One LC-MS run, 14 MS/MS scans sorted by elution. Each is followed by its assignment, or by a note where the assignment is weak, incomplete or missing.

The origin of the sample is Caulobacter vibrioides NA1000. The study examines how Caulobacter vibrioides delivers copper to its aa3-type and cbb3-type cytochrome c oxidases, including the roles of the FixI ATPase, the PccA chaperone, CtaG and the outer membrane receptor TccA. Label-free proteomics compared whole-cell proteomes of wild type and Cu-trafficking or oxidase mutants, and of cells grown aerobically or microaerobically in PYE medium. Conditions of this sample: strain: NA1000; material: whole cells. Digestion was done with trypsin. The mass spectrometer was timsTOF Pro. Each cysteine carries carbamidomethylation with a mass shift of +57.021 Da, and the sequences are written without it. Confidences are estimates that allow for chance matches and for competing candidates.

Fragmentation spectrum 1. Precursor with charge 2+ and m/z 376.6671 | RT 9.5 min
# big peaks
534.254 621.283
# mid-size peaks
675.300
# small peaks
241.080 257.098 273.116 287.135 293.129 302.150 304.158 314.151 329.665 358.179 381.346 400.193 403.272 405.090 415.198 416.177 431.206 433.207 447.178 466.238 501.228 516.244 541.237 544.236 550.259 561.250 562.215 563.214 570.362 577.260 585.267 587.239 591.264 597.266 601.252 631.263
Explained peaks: nothing assigned
Top candidate: no reliable match

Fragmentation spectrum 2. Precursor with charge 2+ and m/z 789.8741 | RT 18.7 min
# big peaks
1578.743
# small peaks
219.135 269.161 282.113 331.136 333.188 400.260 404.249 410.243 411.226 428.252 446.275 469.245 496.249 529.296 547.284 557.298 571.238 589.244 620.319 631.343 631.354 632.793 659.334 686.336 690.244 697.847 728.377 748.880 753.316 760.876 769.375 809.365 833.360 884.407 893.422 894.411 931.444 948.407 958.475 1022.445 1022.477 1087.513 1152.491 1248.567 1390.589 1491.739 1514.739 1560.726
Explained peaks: nothing assigned
Top candidate: no confident match
Part of the spectrum fits: ADKLEEM[Oxidation]NGQISAR (2+), giving 333.188 (y3), 428.252 (b4), 446.275 (y4), 631.354 (y6), 686.336 (b6)

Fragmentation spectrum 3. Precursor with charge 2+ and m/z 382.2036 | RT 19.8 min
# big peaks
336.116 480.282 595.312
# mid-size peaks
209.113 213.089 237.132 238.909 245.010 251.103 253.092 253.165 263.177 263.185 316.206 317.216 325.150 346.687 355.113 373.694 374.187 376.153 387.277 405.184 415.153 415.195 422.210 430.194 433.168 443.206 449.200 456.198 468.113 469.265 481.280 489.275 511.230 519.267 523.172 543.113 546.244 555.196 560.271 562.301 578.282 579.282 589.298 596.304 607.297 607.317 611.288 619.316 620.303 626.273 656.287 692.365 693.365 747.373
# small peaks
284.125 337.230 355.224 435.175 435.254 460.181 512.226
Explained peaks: 317.216 (y3 +GIK), 480.282 (y4 +Y), 595.312 (y5 +D), 692.365 (y6 +P), 346.687 (y6++), 284.125 (b3 +APD), 578.282 (y5-NH3), 373.694 (p-NH3++), 376.153 (int(PDY))
Top candidate: APDYGIK
Assignment confidence: tentative
Lower-ranked matches: none found

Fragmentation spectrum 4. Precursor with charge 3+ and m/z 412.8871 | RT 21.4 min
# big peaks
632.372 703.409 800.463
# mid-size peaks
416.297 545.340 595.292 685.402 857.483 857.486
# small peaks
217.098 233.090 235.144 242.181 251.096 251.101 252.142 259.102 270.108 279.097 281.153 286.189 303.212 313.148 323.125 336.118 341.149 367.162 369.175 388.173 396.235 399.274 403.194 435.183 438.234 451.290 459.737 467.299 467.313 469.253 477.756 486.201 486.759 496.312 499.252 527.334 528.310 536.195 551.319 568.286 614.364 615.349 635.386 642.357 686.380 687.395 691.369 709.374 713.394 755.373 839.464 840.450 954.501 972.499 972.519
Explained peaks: 303.212 (y2 +RK), 416.297 (y3 +I), 545.340 (y4 +E), 632.372 (y5 +S), 286.189 (y2-NH3), 399.274 (y3-NH3), 527.334 (y4-H2O), 528.310 (y4-NH3), 614.364 (y5-H2O), 615.349 (y5-NH3)
Top candidate: FEAAWSEIRK
Assignment confidence: tentative
Lower-ranked matches: FEAWASEIRK [doubtful]
The order of two neighbouring residues is in doubt.

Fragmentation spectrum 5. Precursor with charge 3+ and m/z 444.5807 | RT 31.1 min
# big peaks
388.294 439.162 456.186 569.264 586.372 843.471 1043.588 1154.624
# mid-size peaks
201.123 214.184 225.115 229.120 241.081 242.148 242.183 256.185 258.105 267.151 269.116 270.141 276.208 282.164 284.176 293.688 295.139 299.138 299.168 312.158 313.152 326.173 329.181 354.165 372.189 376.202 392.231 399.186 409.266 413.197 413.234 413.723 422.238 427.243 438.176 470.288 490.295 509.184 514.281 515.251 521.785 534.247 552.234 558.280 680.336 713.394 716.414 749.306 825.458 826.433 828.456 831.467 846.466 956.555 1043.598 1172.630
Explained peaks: nothing assigned
Top candidate: no reliable match

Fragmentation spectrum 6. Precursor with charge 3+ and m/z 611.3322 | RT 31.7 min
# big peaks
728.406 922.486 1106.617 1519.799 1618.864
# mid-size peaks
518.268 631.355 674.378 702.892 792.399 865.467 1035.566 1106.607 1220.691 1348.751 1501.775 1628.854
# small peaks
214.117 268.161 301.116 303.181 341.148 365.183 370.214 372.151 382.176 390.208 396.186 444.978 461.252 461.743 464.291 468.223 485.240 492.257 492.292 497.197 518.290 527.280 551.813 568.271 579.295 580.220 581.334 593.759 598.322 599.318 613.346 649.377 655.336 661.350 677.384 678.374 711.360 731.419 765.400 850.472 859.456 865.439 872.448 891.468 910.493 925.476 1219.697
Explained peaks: 303.181 (y3 +GAR), 390.208 (y4 +S), 461.252 (y5 +A), 518.268 (y6 +G), 631.355 (y7 +I), 728.406 (y8 +P), 865.467 (y9 +H), 922.486 (y10 +G), 461.743 (y10++), 1035.566 (y11 +I), 518.290 (y11++), 1106.607 (y12 +A), 1219.697 (y13 +I), 674.378 (y15++ +GA), 702.892 (y16++ +G), 214.117 (b2 +VN), 613.346 (y7-H2O), 1501.775 (y17-NH3), 1220.691 (y13 isotope)
Top candidate: VNVNGGAIAIGHPIGASGAR picked at isotope +1
Assignment confidence: fairly confident
Lower-ranked matches: none found
Mods: none
Chemical formula: C78H131N27O24

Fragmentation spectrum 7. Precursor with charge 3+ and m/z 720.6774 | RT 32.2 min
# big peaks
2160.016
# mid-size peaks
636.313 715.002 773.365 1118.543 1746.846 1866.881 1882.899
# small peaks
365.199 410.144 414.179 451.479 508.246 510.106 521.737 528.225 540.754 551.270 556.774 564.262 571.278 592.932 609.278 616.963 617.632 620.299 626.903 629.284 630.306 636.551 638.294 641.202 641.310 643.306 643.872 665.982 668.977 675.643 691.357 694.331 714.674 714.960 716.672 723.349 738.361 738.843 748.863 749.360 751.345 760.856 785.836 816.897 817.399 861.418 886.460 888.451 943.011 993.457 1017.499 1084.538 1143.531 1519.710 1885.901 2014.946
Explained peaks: 636.313 (y5), 773.365 (y6 +H), 886.460 (y7 +L), 1017.499 (y8 +M), 1118.543 (y9 +T), 1519.710 (y12 +TYH), 816.897 (y13++ +I), 1746.846 (y14 +N), 414.179 (b3 +FEH), 528.225 (b4 +N), 641.310 (b5 +I), 521.737 (b8++ +TYH), 1143.531 (b9 +T), 694.331 (b11++ +ML), 993.457 (b16++), 551.270 (y9-NH3++), 751.345 (y12-H2O++), 1866.881 (y15-NH3), 714.674 (p-H2O+++), 715.002 (p-NH3+++), 2160.016 (p), 817.399 (y13++ isotope)
Top candidate: FEHNITYHTMLHAQFDR
Assignment confidence: confident
Lower-ranked matches: none found
Mods: none
Chemical formula: C97H138N28O27S
Error: +4.5 ppm
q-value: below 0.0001
Species: Caulobacter vibrioides

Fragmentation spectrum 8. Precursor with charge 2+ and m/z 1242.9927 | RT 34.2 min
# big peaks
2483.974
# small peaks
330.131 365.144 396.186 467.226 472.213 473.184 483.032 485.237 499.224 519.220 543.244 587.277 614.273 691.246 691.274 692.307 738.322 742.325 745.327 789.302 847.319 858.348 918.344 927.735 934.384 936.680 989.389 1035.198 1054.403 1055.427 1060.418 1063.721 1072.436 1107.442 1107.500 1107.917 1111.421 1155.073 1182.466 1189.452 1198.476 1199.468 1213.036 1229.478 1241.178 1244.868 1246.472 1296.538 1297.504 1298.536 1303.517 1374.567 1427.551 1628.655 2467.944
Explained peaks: nothing assigned
Top candidate: no confident match

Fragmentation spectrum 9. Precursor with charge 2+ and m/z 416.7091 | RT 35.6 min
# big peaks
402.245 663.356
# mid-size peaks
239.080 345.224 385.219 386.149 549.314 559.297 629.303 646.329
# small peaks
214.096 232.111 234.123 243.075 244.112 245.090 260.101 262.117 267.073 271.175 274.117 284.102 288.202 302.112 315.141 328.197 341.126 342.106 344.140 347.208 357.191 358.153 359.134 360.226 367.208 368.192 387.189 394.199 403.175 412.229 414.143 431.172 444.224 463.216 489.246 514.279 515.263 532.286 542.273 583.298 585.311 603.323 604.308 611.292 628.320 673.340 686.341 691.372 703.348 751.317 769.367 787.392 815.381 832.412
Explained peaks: nothing assigned
Top candidate: no confident match

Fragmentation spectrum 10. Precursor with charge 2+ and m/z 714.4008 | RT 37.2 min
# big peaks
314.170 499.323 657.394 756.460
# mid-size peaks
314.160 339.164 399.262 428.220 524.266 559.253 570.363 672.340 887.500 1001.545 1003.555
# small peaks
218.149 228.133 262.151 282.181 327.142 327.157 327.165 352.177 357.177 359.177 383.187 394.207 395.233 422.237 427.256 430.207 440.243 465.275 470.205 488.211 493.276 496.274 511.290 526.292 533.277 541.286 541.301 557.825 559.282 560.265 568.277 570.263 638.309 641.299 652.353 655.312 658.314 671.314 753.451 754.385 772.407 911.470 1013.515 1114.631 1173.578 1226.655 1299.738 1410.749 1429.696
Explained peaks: nothing assigned
Top candidate: unknown

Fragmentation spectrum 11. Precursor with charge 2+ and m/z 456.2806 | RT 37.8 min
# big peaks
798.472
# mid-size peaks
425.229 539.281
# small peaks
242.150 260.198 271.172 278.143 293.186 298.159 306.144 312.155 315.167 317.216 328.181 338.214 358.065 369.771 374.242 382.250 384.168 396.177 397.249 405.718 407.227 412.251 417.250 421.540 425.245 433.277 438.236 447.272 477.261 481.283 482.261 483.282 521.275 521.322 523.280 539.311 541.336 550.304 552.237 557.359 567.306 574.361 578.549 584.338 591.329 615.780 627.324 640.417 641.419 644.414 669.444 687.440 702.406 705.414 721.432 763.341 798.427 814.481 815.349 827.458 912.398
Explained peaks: nothing assigned
Top candidate: no confident match

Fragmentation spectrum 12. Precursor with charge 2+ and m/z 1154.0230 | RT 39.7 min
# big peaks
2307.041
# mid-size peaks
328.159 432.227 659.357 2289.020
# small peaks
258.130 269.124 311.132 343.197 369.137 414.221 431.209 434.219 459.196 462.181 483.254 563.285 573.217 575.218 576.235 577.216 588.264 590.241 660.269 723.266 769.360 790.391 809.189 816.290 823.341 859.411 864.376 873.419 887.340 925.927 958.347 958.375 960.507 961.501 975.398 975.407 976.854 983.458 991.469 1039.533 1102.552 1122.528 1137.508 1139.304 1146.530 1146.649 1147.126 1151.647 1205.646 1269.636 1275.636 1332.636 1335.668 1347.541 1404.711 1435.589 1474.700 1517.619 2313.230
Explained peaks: 432.227 (y4), 659.357 (y7 +GGL), 790.391 (y8 +M), 960.507 (y10 +GL), 1275.636 (y13 +PM[Oxidation]A), 1332.636 (y14 +G), 1474.700 (y16 +AA), 859.411 (y18++ +QD), 328.159 (b3 +QAQ), 459.196 (b4 +M), 590.241 (b5 +M), 975.398 (b9), 1347.541 (b13), 311.132 (b3-NH3), 573.217 (b5-NH3), 816.290 (b7-NH3), 887.340 (b8-NH3), 958.375 (b9-NH3), 2307.041 (p), 462.181 (int(AQMM))
Top candidate: QAQMMQDAAGPM[Oxidation]AGLMGGLPGMK
Assignment confidence: fairly confident
Lower-ranked matches: none found
Mods: oxidation on M12
Chemical formula: C94H159N27O30S5
Error: -1.5 ppm
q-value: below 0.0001
Species: Caulobacter vibrioides

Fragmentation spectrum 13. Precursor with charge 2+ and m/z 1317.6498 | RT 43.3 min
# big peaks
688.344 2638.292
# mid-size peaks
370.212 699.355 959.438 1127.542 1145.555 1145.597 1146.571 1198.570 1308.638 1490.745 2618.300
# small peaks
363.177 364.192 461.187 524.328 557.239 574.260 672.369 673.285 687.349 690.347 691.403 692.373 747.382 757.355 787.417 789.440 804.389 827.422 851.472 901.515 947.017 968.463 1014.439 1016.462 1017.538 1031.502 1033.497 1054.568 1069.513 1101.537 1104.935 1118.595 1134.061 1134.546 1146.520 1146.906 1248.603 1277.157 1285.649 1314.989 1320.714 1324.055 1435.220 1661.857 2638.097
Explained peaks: 363.177 (y3 +GMR), 688.344 (y6 +PLD), 787.417 (y7 +V), 1490.745 (y14), 968.463 (y18++), 370.212 (b3 +QIQ), 699.355 (b6 +SLE), 827.422 (b7 +Q), 1031.502 (b9 +M[Oxidation]G), 461.187 (y4-NH3), 574.260 (y5-NH3), 1248.603 (y11-NH3), 1014.439 (b9-NH3), 1127.542 (b10-NH3), 1285.649 (p-CH4SO++), 1308.638 (p-H2O++)
Top candidate: QIQSLEQM[Oxidation]GIPAGSYDLVPLDGMR
Assignment confidence: fairly confident
Lower-ranked matches: none found
Mods: oxidation on M8
Chemical formula: C113H184N30O38S2
Error: +0.8 ppm
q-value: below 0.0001
Species: Caulobacter vibrioides

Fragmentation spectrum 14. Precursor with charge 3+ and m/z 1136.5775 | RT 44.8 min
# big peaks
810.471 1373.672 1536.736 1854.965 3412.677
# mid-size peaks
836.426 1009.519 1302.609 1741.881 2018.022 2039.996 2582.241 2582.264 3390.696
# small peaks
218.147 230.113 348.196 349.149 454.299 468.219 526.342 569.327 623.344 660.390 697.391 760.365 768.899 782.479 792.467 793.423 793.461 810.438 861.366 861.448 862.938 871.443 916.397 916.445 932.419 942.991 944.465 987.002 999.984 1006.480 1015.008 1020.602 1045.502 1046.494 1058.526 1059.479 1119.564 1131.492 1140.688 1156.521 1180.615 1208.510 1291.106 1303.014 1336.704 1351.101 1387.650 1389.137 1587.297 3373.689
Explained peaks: nothing assigned
Top candidate: none found